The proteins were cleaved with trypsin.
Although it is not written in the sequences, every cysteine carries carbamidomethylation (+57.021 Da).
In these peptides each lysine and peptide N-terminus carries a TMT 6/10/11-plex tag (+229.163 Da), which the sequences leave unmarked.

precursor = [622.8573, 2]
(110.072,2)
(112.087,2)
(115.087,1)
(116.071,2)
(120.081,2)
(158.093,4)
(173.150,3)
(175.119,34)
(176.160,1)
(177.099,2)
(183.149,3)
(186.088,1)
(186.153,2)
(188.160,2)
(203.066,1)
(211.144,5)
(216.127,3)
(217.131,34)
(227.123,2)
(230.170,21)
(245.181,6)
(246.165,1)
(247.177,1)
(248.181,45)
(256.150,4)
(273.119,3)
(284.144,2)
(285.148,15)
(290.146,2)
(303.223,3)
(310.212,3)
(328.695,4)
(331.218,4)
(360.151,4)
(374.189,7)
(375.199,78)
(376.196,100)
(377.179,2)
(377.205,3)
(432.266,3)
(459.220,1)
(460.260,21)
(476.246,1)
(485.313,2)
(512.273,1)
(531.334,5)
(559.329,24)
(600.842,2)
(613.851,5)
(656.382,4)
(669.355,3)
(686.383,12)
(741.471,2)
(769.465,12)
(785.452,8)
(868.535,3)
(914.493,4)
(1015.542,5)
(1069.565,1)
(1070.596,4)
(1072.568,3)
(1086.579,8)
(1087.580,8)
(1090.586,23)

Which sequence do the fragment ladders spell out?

With a charge of 2+, the precursor at m/z 622.8573 amounts to 1243.700 Da as a neutral molecule.

y ions in order from the C-terminus, measured from water plus a proton (19.018):
y1 175.119: +156.101 = R
y2 290.146: +115.027 = D
y3 377.179: +87.033 = S
y4 476.246: +99.067 = V
y6 686.383: +210.137 = possibly L/I + P
y7 785.452: +99.069 = V
y8 914.493: +129.041 = E
From the last y ion to the whole peptide (MH+): 330.21 = T with the terminal +229.16

b ladder as read from the N-terminus, with a proton (1.007) as the base:
b1 331.218: +330.211 = T with the terminal +229.16
b2 460.260: +129.042 = E
b3 559.329: +99.069 = V
b4 656.382: +97.053 = P
b5 769.465: +113.083 = L/I
b6 868.535: +99.070 = V
b8 1070.596: +202.061 = possibly A + M, or D + S
From the end of the b ladder to the whole peptide (MH+, less water): 156.10 = R

The sequence assigned to this spectrum is TEVPIVSDR, and its computed mass is 1243.698 Da. Note that the steps do not separate L from I.

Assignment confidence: firm, 99%
What each peak is: 112.09 = imm(R-NH3), 158.09 = y1-NH3+, 175.12 = y1+, 230.17 = cleaved tag, 273.12 = y2-NH3+, 290.15 = y2+, 303.22 = a1+, 310.21 = int VPI, 331.22 = b1+, 360.15 = y3-NH3+, 377.18 = y3+, 432.27 = a2+, 459.22 = y4-NH3+, 460.26 = b2+, 476.25 = y4+, 512.27 = int PIVSD, 531.33 = a3+, 559.33 = b3+, 613.85 = prec-H2O++, 656.38 = b4+, 669.36 = y6-NH3+, 686.38 = y6+, 741.47 = a5+, 769.47 = b5+, 785.45 = y7+, 868.54 = b6+, 914.49 = y8+, 1070.60 = b8+